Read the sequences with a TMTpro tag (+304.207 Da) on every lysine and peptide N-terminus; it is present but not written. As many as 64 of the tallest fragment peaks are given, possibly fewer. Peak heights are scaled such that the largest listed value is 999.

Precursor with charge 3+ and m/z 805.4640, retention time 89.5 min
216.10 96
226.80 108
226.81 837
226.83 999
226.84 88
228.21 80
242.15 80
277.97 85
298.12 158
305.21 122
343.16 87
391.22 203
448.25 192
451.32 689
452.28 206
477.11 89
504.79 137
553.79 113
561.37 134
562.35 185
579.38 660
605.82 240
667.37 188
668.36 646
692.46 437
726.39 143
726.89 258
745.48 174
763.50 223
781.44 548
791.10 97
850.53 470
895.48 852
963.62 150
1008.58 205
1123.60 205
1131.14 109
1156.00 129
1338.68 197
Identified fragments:
m/z 451.32: y1 +K
m/z 579.38: y2 +Q
m/z 692.46: y3 +I
m/z 763.50: y4 +A
m/z 850.53: y5 +S
m/z 963.62: y6 +L
m/z 452.28: b1 +F
m/z 668.36: b3 +SE
m/z 781.44: b4 +L
m/z 895.48: b5 +N
m/z 1008.58: b6 +L
m/z 1123.60: b7 +D
m/z 1338.68: b9 +SQ
m/z 561.37: y2-H2O
m/z 562.35: y2-NH3
m/z 216.10: SQ internal
m/z 242.15: QL internal
m/z 343.16: NLD internal
m/z 305.21: tag ion
Peptide matches:
#1 FSELNLDSQLLSAIQK (0.99)
Modified residues: only the fixed ones; Chemical formula: C96[13C]14H182N22[15N]4O33; Calculated monoisotopic mass: 2413.3714 Da; Precursor error: -0.5 ppm; Explained intensity: 58%; Cleavages seen: 13 of 15; Source protein: ATP-dependent RNA helicase (rhlB, Q6MHS8); Residues: 3-18; Taxon: Bdellovibrio bacteriovorus; Neutral mass: 2413.370 Da; Residues the ladder does not order: S2-E3, S8-Q9

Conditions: Taxon: Bdellovibrio bacteriovorus HD100. Conditions of this sample: strain: HD100 and K-12 MG1655; material: cell pellet; genotype: wild type; medium: Ca/HEPES buffer. Peptides were produced with trypsin as the protease. The experiment used Orbitrap Fusion Lumos as its mass spectrometer.